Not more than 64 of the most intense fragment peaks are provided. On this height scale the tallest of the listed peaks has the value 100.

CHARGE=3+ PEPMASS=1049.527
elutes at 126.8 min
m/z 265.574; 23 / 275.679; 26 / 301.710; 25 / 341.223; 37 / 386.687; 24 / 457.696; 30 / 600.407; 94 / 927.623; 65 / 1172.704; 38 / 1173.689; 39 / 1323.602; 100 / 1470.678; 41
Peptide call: LVTVHQGESEDGAFTEC[Carbamidomethyl]NNMTLINLLLK
Confidence: 60%
Ion assignments: 600.407 y5, 927.623 y8 +TLI, 1172.704 y10 +NM, 1323.602 b13, 1470.678 b14 +F

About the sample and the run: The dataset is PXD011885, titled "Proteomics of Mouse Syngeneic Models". This sample is of Mus musculus origin. Recorded for this sample: strain: 4T1; tumor type: breast cancer; extract: membrane-enriched fraction. The peptides result from digestion with trypsin. Note that the data were acquired on Q Exactive with HCD fragmentation.